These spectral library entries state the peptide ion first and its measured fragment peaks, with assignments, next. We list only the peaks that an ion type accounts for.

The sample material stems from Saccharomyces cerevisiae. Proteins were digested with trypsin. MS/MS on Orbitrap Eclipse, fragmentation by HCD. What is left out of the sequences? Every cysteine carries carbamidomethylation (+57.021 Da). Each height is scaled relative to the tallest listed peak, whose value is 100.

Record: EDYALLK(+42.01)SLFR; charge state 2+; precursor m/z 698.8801
126.092=26 = imm. K(ac)-NH3
136.076=55 = imm. Y
143.118=4 = imm. K(ac)
173.129=3 = SL-CO internal
175.120=20 = y1
201.124=5 = SL internal
207.113=4 = YA-CO internal
217.083=10 = a2
227.067=12 = b2-H2O
235.109=12 = YA internal
245.078=32 = b2
251.104=3 = DY-CO internal
279.100=3 = DY internal
284.198=4 = LK(+42.01) internal
322.188=13 = y2
348.191=4 = YAL internal
350.135=8 = DYA internal
371.230=4 = LK(+42.01)S internal
390.131=29 = b3-H2O
397.282=4 = LLK(+42.01) internal
408.141=22 = b3
435.271=7 = y3
451.186=4 = a4
461.168=31 = b4-H2O
463.217=4 = DYAL internal
479.178=16 = b4
522.305=38 = y4
564.266=4 = a5
574.252=5 = b5-H2O
592.258=5 = b5
692.410=75 = y5
805.495=100 = y6
918.578=83 = y7
989.615=50 = y8
1152.679=11 = y9
Probability correct: 99%

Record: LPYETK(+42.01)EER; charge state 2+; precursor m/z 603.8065
126.092=28 = imm. K(ac)-NH3
136.076=11 = imm. Y
175.120=26 = y1
183.150=14 = a2
211.145=11 = b2
233.130=31 = PY-CO internal
261.124=17 = PY internal
304.163=12 = y2
390.168=10 = PYE internal
433.205=7 = y3
538.259=12 = y8-H2O++
547.264=100 = y8++
704.361=46 = y5
815.392=9 = y6-H2O
833.403=68 = y6
996.466=95 = y7
1093.519=32 = y8
Probability correct: 99%